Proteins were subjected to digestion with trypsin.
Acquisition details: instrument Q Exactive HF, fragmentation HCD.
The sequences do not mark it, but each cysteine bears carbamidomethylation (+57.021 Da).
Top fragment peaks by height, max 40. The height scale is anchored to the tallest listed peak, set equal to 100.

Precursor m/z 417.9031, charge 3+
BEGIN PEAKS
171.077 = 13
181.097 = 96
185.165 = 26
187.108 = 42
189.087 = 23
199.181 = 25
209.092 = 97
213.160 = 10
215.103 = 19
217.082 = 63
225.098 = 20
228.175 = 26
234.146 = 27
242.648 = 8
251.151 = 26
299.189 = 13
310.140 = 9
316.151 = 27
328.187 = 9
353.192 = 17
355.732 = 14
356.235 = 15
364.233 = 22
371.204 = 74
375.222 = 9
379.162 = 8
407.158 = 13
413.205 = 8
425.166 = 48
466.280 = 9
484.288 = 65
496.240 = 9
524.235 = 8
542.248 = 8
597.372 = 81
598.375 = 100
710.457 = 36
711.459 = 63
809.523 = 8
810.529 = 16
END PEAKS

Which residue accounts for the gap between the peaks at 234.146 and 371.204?
The difference is 137.058, which corresponds to histidine (H), residue mass 137.059.

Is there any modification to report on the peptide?
Nope.

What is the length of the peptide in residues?
11 residues long.

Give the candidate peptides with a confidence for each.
{"EPTDVIIIHSK": "99%"}

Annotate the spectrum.
234.146 y2, 371.204 y3, 484.288 y4, 242.648 y4++, 597.372 y5, 299.189 y5++, 710.457 y6, 355.732 y6++, 809.523 y7, 542.248 b5, 353.192 y3-H2O, 466.280 y4-H2O, 209.092 b2-H2O, 310.140 b3-H2O, 425.166 b4-H2O, 524.235 b5-H2O, 185.165 int. VI-CO, 187.108 int. DV-CO, 189.087 int. TD-CO, 213.160 int. VI, 215.103 int. DV, 217.082 int. TD, 225.098 int. HS, 251.151 int. IH, 316.151 int. TDV, 328.187 int. DVI, 364.233 int. IIH, 413.205 int. PTDV